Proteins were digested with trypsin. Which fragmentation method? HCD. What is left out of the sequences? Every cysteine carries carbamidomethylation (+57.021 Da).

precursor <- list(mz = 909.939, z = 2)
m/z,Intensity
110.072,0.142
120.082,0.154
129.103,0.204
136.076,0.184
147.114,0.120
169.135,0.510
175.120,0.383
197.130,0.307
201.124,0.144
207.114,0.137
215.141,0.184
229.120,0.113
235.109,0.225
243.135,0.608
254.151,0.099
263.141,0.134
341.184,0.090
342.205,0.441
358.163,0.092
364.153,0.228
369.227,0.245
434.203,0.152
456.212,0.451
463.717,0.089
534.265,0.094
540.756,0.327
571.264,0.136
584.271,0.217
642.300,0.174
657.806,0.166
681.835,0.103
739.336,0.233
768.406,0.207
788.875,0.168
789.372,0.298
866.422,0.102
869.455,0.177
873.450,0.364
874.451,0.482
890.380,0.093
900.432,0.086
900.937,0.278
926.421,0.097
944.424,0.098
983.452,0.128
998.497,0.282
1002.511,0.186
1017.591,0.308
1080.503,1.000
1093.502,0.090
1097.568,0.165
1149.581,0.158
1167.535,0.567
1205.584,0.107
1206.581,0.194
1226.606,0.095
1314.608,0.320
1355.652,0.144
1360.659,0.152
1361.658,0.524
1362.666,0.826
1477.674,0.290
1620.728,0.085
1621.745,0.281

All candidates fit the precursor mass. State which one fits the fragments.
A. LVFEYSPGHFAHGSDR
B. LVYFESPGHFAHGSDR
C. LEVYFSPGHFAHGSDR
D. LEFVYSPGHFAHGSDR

(C)
Matching b and y ions: 12 for A, 12 for B, 19 for C and 14 for D.

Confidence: 99%
Fragment assignments:
110.072: immonium H
120.082: immonium F
136.076: immonium Y
175.120: y1
201.124: internal EV-CO
207.114: internal FS-CO
215.141: a2
229.120: internal EV
235.109: internal FS
243.135: b2
263.141: internal VY
342.205: b3
434.203: y4
463.717: y8++
540.756: y10++
571.264: y5
584.271: y11++
642.300: y6
657.806: y12++
739.336: y13++
788.875: y14++
789.372: y7
900.937: parent-H2O++
926.421: y8
983.452: y9
1080.503: y10
1167.535: y11
1314.608: y12
1477.674: y13
Probably mixed in: PVGSDPDFQPELSGAGSR (2+, m/z 908.44): b2 197.130, b3 254.151, b4 341.184, b5 456.212, y6 534.265, y9 873.450, y13 1360.659